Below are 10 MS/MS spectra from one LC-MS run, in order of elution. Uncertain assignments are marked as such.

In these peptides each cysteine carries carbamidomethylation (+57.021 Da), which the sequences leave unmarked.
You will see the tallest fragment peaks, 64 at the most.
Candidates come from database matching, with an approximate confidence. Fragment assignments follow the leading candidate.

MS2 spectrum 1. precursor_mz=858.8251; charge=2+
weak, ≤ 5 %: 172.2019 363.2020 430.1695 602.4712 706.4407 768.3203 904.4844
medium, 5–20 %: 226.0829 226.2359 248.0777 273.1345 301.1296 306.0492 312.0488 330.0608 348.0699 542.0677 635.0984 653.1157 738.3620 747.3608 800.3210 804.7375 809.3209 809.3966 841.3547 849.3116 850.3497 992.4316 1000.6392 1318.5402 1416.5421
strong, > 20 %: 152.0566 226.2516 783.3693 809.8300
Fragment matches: 273.1345 a2 | 301.1296 b2 | 430.1695 b3 | 747.3608 y6 | 809.8300 p-H3PO4++ | 1318.5402 y11-H3PO4 | 1416.5421 y11
Best match: HYES[+79.9663]EDEEVDQTR
Match probability: 85%
Observed mass: 1715.636 Da | Residues the ladder does not order: H1-Y2, S4-E7, E8-R13

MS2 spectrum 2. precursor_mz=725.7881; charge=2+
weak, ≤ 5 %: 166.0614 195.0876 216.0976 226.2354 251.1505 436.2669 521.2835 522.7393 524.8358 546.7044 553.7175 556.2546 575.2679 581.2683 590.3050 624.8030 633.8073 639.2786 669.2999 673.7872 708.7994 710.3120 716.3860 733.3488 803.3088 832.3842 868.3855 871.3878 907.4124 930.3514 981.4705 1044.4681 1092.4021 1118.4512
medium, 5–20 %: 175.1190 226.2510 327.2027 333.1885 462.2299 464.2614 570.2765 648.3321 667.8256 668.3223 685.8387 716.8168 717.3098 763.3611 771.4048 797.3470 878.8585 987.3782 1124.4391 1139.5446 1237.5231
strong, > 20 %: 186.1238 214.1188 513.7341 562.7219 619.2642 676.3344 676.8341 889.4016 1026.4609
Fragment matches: 556.2546 b6-H3PO4 | 639.2786 y6 | 710.3120 y7 | 733.3488 y8-CH4SO | 797.3470 y8 | 868.3855 y9 | 981.4705 y10
Best match: MS[+79.9663]GNLASAGSNSM[+15.9949]K
Match probability: 90%
Protein match: (thale cress) hypothetical protein (AXX17_At1g73560, A0A178WI32) | Observed mass: 1449.562 Da | Residues the ladder does not order: M1-N4, G9-K14

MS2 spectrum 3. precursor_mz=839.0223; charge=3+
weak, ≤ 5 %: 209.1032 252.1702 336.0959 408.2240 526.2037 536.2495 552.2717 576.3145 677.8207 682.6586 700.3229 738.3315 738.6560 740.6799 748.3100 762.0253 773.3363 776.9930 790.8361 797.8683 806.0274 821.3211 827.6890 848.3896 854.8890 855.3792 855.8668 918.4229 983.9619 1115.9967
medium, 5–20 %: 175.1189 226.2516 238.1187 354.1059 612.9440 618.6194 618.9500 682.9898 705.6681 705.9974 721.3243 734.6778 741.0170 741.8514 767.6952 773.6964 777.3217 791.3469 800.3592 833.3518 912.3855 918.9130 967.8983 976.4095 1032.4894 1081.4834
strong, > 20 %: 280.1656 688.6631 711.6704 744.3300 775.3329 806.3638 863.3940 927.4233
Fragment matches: 175.1189 y1 | 336.0959 b3-H2O | 354.1059 b3 | 526.2037 y4 | 552.2717 y10-H3PO4++ | 677.8207 y12-H3PO4++ | 721.3243 y19+++ | 741.8514 y14-H3PO4++ | 776.9930 y20+++ | 777.3217 y20+++ isotope | 790.8361 y14++ | 806.3638 p-H3PO4+++ | 833.3518 p-NH3+++ | 863.3940 y16-H3PO4++ | 912.3855 y16++ | 927.4233 y17-H3PO4++ | 967.8983 y17-NH3++ | 976.4095 y17++ | 983.9619 y18-H3PO4++ | 1032.4894 y19-H3PO4++ | 1081.4834 y19++ | 1115.9967 y20-H3PO4++
Best match: VSS[+79.9663]PLQNEGANHNNYGARPSS[+79.9663]R
Match probability: 50%
Alternatives: VSS[+79.9663]PLQNEGANHNNYGARPS[+79.9663]SR (prob. 30%)
The site of the modification is ambiguous.
Observed mass: 2514.045 Da

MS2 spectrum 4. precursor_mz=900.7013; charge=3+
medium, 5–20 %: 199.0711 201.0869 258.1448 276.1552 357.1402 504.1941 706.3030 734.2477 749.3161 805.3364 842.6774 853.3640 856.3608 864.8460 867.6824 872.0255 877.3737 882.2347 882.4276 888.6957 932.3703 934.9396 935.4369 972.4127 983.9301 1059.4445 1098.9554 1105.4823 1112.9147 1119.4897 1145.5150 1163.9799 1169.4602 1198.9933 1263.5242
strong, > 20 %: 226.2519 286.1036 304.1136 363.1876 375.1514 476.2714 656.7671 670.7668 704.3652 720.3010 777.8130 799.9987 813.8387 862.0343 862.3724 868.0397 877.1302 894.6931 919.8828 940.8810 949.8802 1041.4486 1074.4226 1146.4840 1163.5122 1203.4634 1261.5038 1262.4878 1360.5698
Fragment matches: 201.0869 int(EA) | 258.1448 y2-H2O | 276.1552 y2 | 286.1036 b3-H2O | 304.1136 b3 | 357.1402 b4-H2O | 363.1876 y3 | 375.1514 b4 | 476.2714 y4 | 504.1941 b5 | 670.7668 b12++ | 704.3652 y6 | 720.3010 b13++ | 734.2477 b7 | 749.3161 y13++ | 777.8130 b14++ | 813.8387 y14++ | 842.6774 y22+++ | 864.8460 b16++ | 868.0397 p-H3PO4+++ | 894.6931 p-H2O+++ | 919.8828 y16++ | 934.9396 y17-H3PO4++ | 935.4369 y17-H3PO4++ isotope | 949.8802 b18-H3PO4++ | 972.4127 y8 | 983.9301 y17++ | 1041.4486 y18++ | 1059.4445 y9 | 1074.4226 b10 | 1098.9554 y19++ | 1112.9147 b20++ | 1146.4840 y10 | 1163.9799 b22-H3PO4++ | 1169.4602 b21++ | 1198.9933 y21++ | 1203.4634 b11 | 1261.5038 y11 | 1263.5242 y22++ | 1360.5698 y12
Best match: SSEAEDDKPDEHVDSSTS[+79.9663]PMLSEK
Match probability: 90%
Alternatives: SSEAEDDKPDEHVDSST[+79.9663]SPMLSEK (prob. 5%)
The site of the modification is ambiguous.
Observed mass: 2699.082 Da | Residues the ladder does not order: P9-D10, T17-S18, P19-M20, E23-K24

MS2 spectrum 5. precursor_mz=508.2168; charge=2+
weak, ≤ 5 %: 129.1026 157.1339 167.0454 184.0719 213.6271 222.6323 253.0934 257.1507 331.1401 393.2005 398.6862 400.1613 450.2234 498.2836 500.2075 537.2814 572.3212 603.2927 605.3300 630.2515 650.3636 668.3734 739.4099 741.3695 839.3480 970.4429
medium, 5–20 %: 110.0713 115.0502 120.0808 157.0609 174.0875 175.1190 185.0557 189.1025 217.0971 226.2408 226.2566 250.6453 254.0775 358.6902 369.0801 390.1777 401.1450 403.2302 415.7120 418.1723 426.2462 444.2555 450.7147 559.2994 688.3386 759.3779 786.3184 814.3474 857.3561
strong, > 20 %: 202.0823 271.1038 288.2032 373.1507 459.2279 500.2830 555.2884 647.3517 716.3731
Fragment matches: 120.0808 F immonium | 174.0875 a2 | 175.1190 y1 | 184.0719 b2-H2O | 185.0557 b2-NH3 | 202.0823 b2 | 250.6453 y4++ | 271.1038 b3-H3PO4 | 288.2032 y2 | 358.6902 y6-H3PO4++ | 369.0801 b3 | 403.2302 y3 | 415.7120 y7-H3PO4++ | 418.1723 b4-H3PO4 | 459.2279 p-H3PO4++ | 500.2830 y4 | 630.2515 b6-H3PO4 | 647.3517 y5 | 716.3731 y6-H3PO4 | 814.3474 y6
Best match: SNS[+79.9663]FPDLR
Match probability: 99%
Observed mass: 1014.419 Da | Residues the ladder does not order: S1-N2

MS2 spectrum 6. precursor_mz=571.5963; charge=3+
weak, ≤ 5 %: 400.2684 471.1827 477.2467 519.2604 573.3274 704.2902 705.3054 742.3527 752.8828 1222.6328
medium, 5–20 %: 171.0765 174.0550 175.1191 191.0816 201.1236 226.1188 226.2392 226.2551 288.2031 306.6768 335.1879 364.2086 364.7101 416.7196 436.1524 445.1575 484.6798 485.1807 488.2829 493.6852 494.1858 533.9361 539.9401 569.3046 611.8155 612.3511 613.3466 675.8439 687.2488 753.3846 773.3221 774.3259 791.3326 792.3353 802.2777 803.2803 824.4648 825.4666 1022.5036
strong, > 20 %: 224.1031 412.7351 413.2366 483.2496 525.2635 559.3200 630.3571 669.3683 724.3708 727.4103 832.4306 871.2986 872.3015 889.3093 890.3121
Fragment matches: 175.1191 y1 | 288.2031 y2 | 306.6768 y6-H2O++ | 364.2086 y7++ | 412.7351 y8++ | 436.1524 b7-H2O++ | 445.1575 b7++ | 484.6798 b8-H2O++ | 488.2829 y4 | 493.6852 b8++ | 559.3200 y5 | 612.3511 y6-H2O | 630.3571 y6 | 687.2488 b5 | 727.4103 y7 | 791.3326 b7-H3PO4 | 802.2777 b6 | 824.4648 y8 | 871.2986 b7-H2O | 872.3015 b7-H2O isotope | 889.3093 b7 | 890.3121 b7 isotope
Best match: TRS[+79.9663]FDDSPPAAAELR
Match probability: 80%
Alternatives: T[+79.9663]RSFDDSPPAAAELR (prob. 15%)
The site of the modification is ambiguous.
Observed mass: 1711.767 Da

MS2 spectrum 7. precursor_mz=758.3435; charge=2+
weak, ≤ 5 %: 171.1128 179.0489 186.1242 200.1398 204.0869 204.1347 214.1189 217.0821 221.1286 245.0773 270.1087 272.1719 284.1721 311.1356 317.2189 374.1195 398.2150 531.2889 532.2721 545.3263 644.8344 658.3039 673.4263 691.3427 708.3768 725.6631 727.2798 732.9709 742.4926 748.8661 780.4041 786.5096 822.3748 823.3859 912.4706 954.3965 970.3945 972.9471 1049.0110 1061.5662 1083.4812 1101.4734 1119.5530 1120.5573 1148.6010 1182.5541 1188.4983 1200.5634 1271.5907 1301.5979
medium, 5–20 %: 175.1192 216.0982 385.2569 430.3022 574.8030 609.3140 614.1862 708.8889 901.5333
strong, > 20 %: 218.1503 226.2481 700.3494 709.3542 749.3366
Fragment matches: 171.1128 int(VA) | 200.1398 y2-H2O | 218.1503 y2 | 270.1087 b3-H3PO4 | 317.2189 y3 | 430.3022 y4 | 531.2889 y9++ | 545.3263 y5 | 574.8030 y10++ | 609.3140 y11-H3PO4++ | 644.8344 y12-H3PO4++ | 658.3039 y11++ | 673.4263 y6 | 709.3542 p-H3PO4++ | 749.3366 p-H2O++ | 786.5096 y7 | 901.5333 y8 | 1061.5662 y9 | 1148.6010 y10 | 1200.5634 b11-H3PO4 | 1271.5907 b12-H3PO4
Best match: EAS[+79.9663]SCDLKDLVAK
Match probability: 99%
Observed mass: 1514.672 Da | Residues the ladder does not order: E1-A2, A12-K13

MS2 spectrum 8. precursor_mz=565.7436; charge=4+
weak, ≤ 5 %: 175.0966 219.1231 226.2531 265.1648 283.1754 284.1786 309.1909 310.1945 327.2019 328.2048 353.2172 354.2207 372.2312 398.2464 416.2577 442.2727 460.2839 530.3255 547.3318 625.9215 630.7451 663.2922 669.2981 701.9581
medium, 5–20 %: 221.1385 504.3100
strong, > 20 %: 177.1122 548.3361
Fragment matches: 372.2312 y3-H3PO4 | 625.9215 y15+++ | 630.7451 y10++ | 663.2922 y11-H3PO4++ | 701.9581 y17+++
Best match: GVLDHVSEYFDCSHGSS[+79.9663]KR
Match probability: 50%
Alternatives: GVLDHVSEYFDCSHGS[+79.9663]SKR (prob. 20%); GVLDHVSEYFDCS[+79.9663]HGSSKR (prob. 20%)
The site of the modification is ambiguous.
Observed mass: 2258.945 Da

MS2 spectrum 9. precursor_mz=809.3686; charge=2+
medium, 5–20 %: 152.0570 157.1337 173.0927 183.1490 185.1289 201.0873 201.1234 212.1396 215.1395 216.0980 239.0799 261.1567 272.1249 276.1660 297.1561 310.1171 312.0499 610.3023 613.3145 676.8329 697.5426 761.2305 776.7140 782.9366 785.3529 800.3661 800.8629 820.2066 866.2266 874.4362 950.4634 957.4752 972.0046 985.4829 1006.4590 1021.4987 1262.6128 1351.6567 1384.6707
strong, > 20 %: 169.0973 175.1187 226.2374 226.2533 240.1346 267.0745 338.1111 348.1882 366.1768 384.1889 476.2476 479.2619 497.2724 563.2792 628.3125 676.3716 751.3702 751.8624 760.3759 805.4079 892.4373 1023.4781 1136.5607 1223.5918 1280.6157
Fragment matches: 169.0973 b2-H3PO4 | 201.1234 int(SL) | 216.0980 int(SQ) | 239.0799 a2 | 240.1346 b3-H3PO4 | 261.1567 y2 | 267.0745 b2 | 297.1561 b4-H3PO4 | 310.1171 a3 | 338.1111 b3 | 348.1882 y3 | 384.1889 b5-H3PO4 | 476.2476 y4 | 497.2724 b6-H3PO4 | 563.2792 y5 | 628.3125 b7-H3PO4 | 760.3759 p-H3PO4++ | 800.3661 p-H2O++ | 800.8629 p-H2O++ isotope | 805.4079 y7 | 874.4362 y8-H2O | 892.4373 y8 | 957.4752 b10-H3PO4 | 1006.4590 y9-NH3 | 1023.4781 y9 | 1136.5607 y10 | 1223.5918 y11 | 1262.6128 y12-H2O | 1280.6157 y12 | 1351.6567 y13
Best match: S[+79.9663]VAGSLMSELSQSNK
Match probability: 90%
Observed mass: 1616.723 Da | Residues the ladder does not order: S1-V2, E9-L10, N14-K15

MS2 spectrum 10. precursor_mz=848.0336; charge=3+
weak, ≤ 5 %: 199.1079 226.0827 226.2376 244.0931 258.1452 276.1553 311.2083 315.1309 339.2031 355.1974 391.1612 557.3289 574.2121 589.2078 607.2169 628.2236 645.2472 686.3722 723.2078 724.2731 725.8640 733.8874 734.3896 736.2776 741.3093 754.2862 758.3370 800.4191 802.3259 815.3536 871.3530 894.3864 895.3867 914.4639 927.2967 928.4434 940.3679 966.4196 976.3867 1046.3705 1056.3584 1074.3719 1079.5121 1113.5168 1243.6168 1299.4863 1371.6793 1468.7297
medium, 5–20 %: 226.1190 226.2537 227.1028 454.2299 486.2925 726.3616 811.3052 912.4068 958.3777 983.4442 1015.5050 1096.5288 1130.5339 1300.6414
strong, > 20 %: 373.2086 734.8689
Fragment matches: 199.1079 int(PE-CO) | 226.1190 int(PAG) | 227.1028 int(PE) | 244.0931 b3-H3PO4 | 258.1452 y2-H2O | 276.1553 y2 | 315.1309 int(NEA) | 339.2031 int(PAGI) | 355.1974 y3-H2O | 373.2086 y3 | 391.1612 b4-H3PO4 | 454.2299 int(PAGID) | 486.2925 y4 | 557.3289 y5 | 686.3722 y6 | 723.2078 b6 | 725.8640 y14-H2O++ | 726.3616 y14-NH3++ | 734.8689 y14++ | 800.4191 y7 | 914.4639 y8 | 927.2967 b8 | 976.3867 b9-H3PO4 | 1015.5050 y9 | 1046.3705 a9 | 1056.3584 b9-H2O | 1074.3719 b9 | 1113.5168 y10-NH3 | 1130.5339 y10 | 1243.6168 y11 | 1299.4863 b12 | 1300.6414 y12 | 1371.6793 y13 | 1468.7297 y14
Best match: SSS[+79.9663]FSM[+15.9949]FGFPAGIDTNNEAIPEK
Match probability: 30%
Alternatives: S[+79.9663]SSFSM[+15.9949]FGFPAGIDTNNEAIPEK (prob. 25%); SS[+79.9663]SFSM[+15.9949]FGFPAGIDTNNEAIPEK (prob. 25%); SSSFS[+79.9663]M[+15.9949]FGFPAGIDTNNEAIPEK (prob. 20%)
The site of the modification is ambiguous.
Observed mass: 2541.079 Da

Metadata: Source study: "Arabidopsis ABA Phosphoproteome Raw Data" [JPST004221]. The sample originates from Arabidopsis thaliana. Experimental condition: strain: Col-0; genotype: wild type; material: shoot; treatment: abscisic acid (ABA); dose: 50 µM; time: 90 min; extract: phosphopeptide enrichment (HAMMOC). Digestion of the proteins employed trypsin. Acquisition details: instrument Q Exactive, fragmentation HCD.